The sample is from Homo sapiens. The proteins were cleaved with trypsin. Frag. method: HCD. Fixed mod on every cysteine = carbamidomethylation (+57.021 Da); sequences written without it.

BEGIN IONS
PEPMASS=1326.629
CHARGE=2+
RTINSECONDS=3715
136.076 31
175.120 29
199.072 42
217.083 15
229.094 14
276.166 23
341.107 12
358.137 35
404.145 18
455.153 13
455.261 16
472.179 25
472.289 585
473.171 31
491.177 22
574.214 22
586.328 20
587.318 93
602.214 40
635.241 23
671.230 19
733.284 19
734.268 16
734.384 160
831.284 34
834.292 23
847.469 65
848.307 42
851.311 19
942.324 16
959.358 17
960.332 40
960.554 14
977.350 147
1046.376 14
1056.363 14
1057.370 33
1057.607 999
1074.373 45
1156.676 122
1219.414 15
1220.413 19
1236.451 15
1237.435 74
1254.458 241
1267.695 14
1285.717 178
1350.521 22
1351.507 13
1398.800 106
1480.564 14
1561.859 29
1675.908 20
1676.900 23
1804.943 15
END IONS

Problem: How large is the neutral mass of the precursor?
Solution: That works out to 2651.243 Da: (m/z − 1.00728) × 2.

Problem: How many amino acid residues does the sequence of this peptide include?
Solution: Length: 22 residues.

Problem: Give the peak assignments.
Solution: 136.076: imm Y; 175.120: y1; 199.072: internal SE-18; 217.083: internal SE; 229.094: internal NN; 276.166: y2; 358.137: internal ENN; 404.145: b3; 455.261: y4-17; 472.179: internal NNEN; 472.289: y4; 473.171: b4-18; 491.177: b4; 586.328: internal PLIFD; 587.318: y5; 602.214: b5-18; 734.268: b6; 734.384: y6; 831.284: b7-17; 847.469: y7; 848.307: b7; 960.332: b8-17; 960.554: y8; 977.350: b8; 1057.607: y9; 1074.373: b9-17; 1156.676: y10; 1236.451: b10-18; 1237.435: b10-17; 1254.458: b10; 1285.717: y11; 1350.521: b11-17; 1398.800: y12; 1561.859: y13; 1675.908: y14; 1676.900: y14 isotope; 1804.943: y15

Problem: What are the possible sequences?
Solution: [Gln->pyro-Glu]-QEYSENNENYIEVPLIFDPVTR, 0.99

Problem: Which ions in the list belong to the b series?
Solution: b3, b4, b6, b7, b8 and b10.

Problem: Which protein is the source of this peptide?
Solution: Interleukin-1 receptor type 2 (IL1R2, P27930), residues 296 to 317.

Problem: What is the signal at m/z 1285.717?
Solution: The peak at m/z 1285.717 is y11: the last 11 residues (EVPLIFDPVTR), charge 1+.